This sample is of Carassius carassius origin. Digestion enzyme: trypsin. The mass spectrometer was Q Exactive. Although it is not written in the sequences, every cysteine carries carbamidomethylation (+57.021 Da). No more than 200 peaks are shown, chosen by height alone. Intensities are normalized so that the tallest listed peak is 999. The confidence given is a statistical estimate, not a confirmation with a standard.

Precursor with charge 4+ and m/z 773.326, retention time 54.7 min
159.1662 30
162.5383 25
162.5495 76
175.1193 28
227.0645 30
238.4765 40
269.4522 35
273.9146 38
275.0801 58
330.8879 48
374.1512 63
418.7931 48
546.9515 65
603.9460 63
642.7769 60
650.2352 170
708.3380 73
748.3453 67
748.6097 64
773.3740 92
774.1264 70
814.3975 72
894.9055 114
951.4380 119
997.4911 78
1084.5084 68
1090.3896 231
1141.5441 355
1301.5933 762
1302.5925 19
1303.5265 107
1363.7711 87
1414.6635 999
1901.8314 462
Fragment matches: 175.1193 y1, 997.4911 y8, 1084.5084 y9, 1141.5441 y10, 1301.5933 y11, 1414.6635 y12, 814.3975 y14^2, 1901.8314 y16, 951.4380 y16^2, 1090.3896 b10, 642.7769 y11-17^2, 275.0801 int. NC, 374.1512 int. VNC, 1302.5925 y11 iso1
Top candidate: DKDEDGGEEDVNCNVICGSEYTAETKR [0.90]
Modified residues: only the fixed ones
Share of listed intensity explained: 72%
Backbone bonds with an ion: 9 of 26
Residues the ladder does not order: D1-D10, N12-C13, N14-V15, E20-K26